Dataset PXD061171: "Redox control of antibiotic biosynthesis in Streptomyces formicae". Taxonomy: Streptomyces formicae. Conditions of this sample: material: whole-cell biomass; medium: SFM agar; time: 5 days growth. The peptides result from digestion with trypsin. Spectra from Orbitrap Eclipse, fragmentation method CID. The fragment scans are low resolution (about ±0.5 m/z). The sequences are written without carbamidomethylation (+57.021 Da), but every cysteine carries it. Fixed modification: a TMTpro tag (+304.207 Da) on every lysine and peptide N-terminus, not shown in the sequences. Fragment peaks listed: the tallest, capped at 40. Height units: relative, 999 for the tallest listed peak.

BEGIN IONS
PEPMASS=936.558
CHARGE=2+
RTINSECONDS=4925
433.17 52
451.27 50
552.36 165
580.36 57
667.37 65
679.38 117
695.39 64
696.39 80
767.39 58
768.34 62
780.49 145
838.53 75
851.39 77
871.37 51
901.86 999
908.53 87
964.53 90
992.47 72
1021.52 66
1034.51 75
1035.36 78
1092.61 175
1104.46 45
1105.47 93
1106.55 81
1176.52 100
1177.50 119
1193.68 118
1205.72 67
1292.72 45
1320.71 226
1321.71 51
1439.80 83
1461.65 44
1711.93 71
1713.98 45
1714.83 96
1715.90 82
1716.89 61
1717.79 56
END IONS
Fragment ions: b1 (433.17), y1 (451.27), y2 or a2 (552.36), b2 (580.36), y3 (667.37), b3 (679.38), y4 or b4 (780.49), b5 (851.39), y5 (908.53), b6 (964.53), y6 (1021.52), y7 or b7 (1092.61), y8 (1193.68), b8 (1205.72), b9 (1320.71), b9 iso1 (1321.71), y10 (1439.80)
Leading candidate: QFVTALQLDTK
Estimated confidence: very strong
Modified residues: only the fixed ones; Monoisotopic mass: 1871.1013 Da; Matched intensity: 40%; Bond coverage: 8 of 10; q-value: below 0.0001; From protein: Polyribonucleotide nucleotidyltransferase (pnp, A0A291QHG1); Position in protein: 528-538